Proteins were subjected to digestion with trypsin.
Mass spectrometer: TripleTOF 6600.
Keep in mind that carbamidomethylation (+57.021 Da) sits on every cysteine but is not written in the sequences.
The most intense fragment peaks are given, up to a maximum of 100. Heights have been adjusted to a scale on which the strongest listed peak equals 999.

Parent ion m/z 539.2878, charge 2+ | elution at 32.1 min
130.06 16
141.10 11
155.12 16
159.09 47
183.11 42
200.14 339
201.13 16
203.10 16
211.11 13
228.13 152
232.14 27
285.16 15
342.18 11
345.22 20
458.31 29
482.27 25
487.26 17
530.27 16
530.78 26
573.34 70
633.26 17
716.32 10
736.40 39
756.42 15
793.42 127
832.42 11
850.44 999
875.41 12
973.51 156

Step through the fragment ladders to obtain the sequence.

With a charge of 2+, the precursor at m/z 539.2878 amounts to 1076.561 Da as a neutral molecule.

With water plus a proton (19.018) as the starting point, the y ladder from the C-terminus reads:
y2 232.14: +213.12 = possibly G + R, or N + V
y3 345.22: +113.08 = L/I
y4 458.31: +113.09 = L/I
y5 573.34: +115.03 = D
y6 736.40: +163.06 = Y
y7 793.42: +57.02 = G
y8 850.44: +57.02 = G
Beyond the last y ion, up to the whole peptide (MH+): 227.13 = possibly A + R, or L/I + N, or Q + V

We read the b series from the N-terminus, starting from a proton (1.007):
b2 228.13: +227.12 = possibly A + R, or L/I + N, or Q + V
b3 285.16: +57.03 = G
b4 342.18: +57.02 = G

So far the sequence reads [gap 227.12]GGYDLL[gap 213.12], with masses in place of the unread parts. L stands for leucine or isoleucine, which have the same mass.

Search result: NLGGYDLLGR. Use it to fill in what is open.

The gap of 227.12 is NL, calculated 227.127.
The gap of 213.12 is GR, calculated 213.123.
Total: 1076.561 Da calculated, 1076.561 Da from the precursor.

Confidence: 99%
Labelled peaks: 200.14: a2, 211.11: b2-17, 228.13: b2, 232.14: y2, 285.16: b3, 342.18: b4, 345.22: y3, 458.31: y4, 482.27: y9^2+, 530.78: precursor-17^2+, 573.34: y5, 716.32: b7-17, 736.40: y6, 793.42: y7, 832.42: y8-18, 850.44: y8